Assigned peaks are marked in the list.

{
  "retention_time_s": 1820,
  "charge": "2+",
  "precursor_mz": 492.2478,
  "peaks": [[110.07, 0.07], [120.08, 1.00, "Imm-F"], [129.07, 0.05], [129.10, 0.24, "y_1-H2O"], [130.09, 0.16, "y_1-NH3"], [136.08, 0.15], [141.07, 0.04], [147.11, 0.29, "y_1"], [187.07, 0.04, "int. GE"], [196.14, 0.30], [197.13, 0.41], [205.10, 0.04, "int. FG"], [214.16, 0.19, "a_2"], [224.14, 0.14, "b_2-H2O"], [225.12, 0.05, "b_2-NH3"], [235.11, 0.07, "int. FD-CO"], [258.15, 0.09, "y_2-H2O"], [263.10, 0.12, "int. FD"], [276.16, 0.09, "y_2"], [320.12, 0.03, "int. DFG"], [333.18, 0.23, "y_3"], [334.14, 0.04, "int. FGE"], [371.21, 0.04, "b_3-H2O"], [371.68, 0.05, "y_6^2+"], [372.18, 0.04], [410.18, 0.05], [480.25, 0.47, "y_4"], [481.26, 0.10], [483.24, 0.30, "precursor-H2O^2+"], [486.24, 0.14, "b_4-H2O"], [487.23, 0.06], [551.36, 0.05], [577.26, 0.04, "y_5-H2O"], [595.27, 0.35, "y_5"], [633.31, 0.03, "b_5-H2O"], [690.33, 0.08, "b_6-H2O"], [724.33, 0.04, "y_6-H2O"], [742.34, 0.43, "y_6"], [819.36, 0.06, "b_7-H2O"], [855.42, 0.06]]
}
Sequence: QLFDFGEK (prob. 99%)
PTMs: none
Molecular formula: C46H66N10O14
Calculated monoisotopic mass: 982.4760 Da
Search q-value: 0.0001
Observed mass: 982.481 Da

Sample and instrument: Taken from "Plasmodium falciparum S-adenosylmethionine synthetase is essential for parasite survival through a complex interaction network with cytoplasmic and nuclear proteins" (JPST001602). Sample conditions: organism: Plasmodium falciparum; strain: NF54; extract: streptavidin pull-down of biotinylated proteins; method: nanoLC-MS/MS Orbitrap Exploris 480 DDA positive mode. Digest: trypsin. Ion dissociation was performed by HCD.